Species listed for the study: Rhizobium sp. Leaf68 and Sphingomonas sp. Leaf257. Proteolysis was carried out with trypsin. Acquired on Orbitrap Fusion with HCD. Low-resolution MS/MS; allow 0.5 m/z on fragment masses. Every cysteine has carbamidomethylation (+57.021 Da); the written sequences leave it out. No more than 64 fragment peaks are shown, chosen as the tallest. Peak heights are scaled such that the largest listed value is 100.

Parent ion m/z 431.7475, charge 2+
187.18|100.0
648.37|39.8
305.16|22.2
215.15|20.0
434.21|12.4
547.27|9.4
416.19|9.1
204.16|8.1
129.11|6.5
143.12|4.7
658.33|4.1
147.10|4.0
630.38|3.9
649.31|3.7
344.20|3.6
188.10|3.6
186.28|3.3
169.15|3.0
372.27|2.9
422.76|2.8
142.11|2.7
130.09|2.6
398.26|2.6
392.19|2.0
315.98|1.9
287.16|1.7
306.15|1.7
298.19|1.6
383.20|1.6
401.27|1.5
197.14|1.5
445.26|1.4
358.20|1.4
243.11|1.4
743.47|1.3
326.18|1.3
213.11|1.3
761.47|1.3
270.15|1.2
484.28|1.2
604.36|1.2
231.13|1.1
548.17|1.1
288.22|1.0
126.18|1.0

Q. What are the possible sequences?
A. TLTLETGK
Probability correct: 0.99

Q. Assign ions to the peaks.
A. 129.11: y_1-H2O | 147.10: y_1 | 187.18: a_2 | 204.16: y_2 | 215.15: b_2 | 305.16: y_3 | 372.27: y_7-H2O++ | 416.19: y_4-H2O | 422.76: p-H2O++ | 434.21: y_4 | 547.27: y_5 | 548.17: y_5 M+1 | 630.38: y_6-H2O | 648.37: y_6 | 649.31: y_6 M+1

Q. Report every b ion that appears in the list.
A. b2.

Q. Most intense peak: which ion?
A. The peak at m/z 187.18 is the ion a_2, which here means the first 2 residues (TL), charge 1+, minus CO.